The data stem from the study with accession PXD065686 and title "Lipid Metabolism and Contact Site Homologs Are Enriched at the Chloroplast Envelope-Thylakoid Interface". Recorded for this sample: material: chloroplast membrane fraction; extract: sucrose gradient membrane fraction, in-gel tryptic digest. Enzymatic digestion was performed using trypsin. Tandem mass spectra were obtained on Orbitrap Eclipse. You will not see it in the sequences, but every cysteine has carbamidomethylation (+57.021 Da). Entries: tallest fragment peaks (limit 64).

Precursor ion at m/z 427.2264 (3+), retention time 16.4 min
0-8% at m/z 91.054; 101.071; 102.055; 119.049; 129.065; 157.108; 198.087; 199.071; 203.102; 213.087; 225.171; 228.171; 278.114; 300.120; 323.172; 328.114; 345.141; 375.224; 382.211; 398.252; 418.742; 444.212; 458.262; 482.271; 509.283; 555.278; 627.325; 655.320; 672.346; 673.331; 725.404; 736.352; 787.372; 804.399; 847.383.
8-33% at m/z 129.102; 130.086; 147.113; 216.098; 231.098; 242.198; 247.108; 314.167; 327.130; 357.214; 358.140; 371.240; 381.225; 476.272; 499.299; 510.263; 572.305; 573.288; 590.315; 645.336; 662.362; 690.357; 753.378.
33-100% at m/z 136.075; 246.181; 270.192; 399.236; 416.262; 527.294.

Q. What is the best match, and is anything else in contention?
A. RIEQYNTEVK, high, 99%

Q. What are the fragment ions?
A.
147.11	y1+
246.18	y2+
375.22	y3+
476.27	y4+
590.32	y5+
753.38	y6+
270.19	b2+
399.24	b3+
527.29	b4+
690.36	b5+
804.40	b6+
129.10	y1-H2O+
130.09	y1-NH3+
228.17	y2-H2O+
357.21	y3-H2O+
458.26	y4-H2O+
572.31	y5-H2O+
573.29	y5-NH3+
736.35	y6-NH3+
381.23	b3-H2O+
382.21	b3-NH3+
509.28	b4-H2O+
510.26	b4-NH3+
672.35	b5-H2O+
673.33	b5-NH3+
787.37	b6-NH3+
242.20	a2+
371.24	a3+
499.30	a4+
662.36	a5+
198.09	internal NT-H2O
203.10	internal TE-CO
213.09	internal TE-H2O
216.10	internal NT
231.10	internal TE
278.11	internal YN
327.13	internal NTE-H2O
345.14	internal NTE
444.21	internal NTEV
101.07	Imm-Q
102.06	Imm-E
136.08	Imm-Y

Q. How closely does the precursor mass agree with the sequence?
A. Expected m/z 427.2262; deviation +0.4 ppm.

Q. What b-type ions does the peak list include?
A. b2, b3, b4, b5 and b6.